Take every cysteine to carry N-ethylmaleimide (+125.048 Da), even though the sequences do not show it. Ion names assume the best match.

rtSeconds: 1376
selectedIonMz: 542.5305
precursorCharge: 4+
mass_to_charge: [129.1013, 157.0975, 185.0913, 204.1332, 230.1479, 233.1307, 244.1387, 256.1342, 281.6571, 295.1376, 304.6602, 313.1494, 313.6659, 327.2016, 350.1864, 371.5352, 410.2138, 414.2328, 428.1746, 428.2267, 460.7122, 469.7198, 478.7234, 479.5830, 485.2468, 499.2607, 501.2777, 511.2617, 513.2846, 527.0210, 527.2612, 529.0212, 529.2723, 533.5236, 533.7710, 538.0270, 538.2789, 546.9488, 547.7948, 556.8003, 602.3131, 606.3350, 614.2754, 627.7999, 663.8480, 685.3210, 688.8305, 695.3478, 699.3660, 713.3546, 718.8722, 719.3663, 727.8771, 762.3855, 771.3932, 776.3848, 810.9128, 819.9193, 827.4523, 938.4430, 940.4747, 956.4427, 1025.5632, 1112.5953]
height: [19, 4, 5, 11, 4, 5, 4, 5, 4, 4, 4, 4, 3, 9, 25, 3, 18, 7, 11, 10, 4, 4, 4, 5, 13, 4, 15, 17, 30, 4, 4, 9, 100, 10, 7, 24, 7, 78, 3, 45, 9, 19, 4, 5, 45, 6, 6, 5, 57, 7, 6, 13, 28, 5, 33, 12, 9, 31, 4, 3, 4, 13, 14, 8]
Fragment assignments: 204.1332: y2+, 602.3131: y6+, 699.3660: y7+, 350.1864: y7++, 414.2328: y8++, 1025.5632: y10+, 513.2846: y10++, 1112.5953: y11+, 556.8003: y11++, 371.5352: y11+++, 606.3350: y12++, 663.8480: y13++, 727.8771: y14++, 771.3932: y15++, 819.9193: y16++, 546.9488: y16+++, 244.1387: b2+, 428.2267: b4+, 529.2723: b5+, 313.6659: b6++, 713.3546: b7+, 956.4427: b9+, 478.7234: b9++, 129.1013: y1-H2O+, 547.7948: y11-H2O++, 718.8722: y14-H2O++, 719.3663: y14-NH3++, 762.3855: y15-H2O++, 810.9128: y16-H2O++, 410.2138: b4-H2O+, 511.2617: b5-H2O+, 256.1342: b5-H2O++, 304.6602: b6-H2O++, 695.3478: b7-H2O+, 469.7198: b9-H2O++, 501.2777: a5+, 538.0270: prec-H2O++++, 157.0975: int(SP-CO), 185.0913: int(SP), 230.1479: int(TK), 295.1376: int(PSQ-H2O), 313.1494: int(PSQ), 327.2016: int(PTK), 428.1746: int(PSQD), 614.2754: int(PSQDVS), 538.2789: prec-H2O++++ 13C
Hits: {"RSPSTPSQDVSPTKPPATEGK": "high"}
Modifications: none; Theoretical neutral mass: 2166.0917 Da; Precursor mass error: +0.6 ppm; Backbone bonds with an ion: 13 of 20; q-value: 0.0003

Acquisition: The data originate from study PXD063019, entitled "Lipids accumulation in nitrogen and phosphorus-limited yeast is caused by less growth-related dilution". Organisms in this study: Yarrowia lipolytica and Rhodotorula toruloides. The sample: strain: IFO0880; material: cells; method: label-free data-dependent acquisition, Orbitrap Fusion Lumos. Digestion protease: trypsin. Fragment ions were generated by HCD.